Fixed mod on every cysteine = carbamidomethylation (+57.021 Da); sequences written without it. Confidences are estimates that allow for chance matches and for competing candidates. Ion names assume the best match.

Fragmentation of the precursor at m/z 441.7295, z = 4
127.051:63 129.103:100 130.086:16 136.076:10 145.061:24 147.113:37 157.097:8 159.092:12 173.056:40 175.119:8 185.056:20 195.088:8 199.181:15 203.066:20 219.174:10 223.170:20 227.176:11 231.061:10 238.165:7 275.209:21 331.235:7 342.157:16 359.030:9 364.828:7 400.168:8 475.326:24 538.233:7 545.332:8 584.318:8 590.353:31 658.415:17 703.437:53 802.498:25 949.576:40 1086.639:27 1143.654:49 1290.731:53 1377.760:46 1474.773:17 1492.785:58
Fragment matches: 129.103 is a2+, 130.086 is y1-NH3+, 145.061 is int(GD-CO), 147.113 is y1+, 157.097 is b2+, 173.056 is int(GD), 185.056 is int(DS-H2O), 195.088 is int(GH), 203.066 is int(DS), 231.061 is int(DD), 238.165 is y4++, 275.209 is y2+, 342.157 is int(FGH), 475.326 is y4+, 590.353 is y5+, 703.437 is y6+, 802.498 is y7+, 949.576 is y8+, 1086.639 is y9+, 1143.654 is y10+, 1290.731 is y11+, 1377.760 is y12+, 1474.773 is y13-H2O+, 1492.785 is y13+
Assignment: VGDDSFGHFVLDSLKK - very high, 99%
Molecular formula: C80H122N20O25 | Calculated mass: 1762.8890 Da | Share of listed intensity explained: 77% | Backbone bonds with an ion: 13 of 15 | Precursor neutral mass: 1762.889 Da | Residues whose order the peaks leave open: V1-G2, S13-L14

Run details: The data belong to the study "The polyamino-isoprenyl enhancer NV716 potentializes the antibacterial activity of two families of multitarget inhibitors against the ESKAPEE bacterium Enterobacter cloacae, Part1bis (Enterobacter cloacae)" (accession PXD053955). Sample source (organism): Enterobacter cloacae. Conditions of this sample: strain: ATCC 23355; material: cell lysate; extract: streptavidin enrichment of click-labelled proteins. enzyme=trypsin. Spectra were acquired on Q Exactive Plus. Where isotope peaks gave a fragment's charge, it was converted to its singly charged m/z.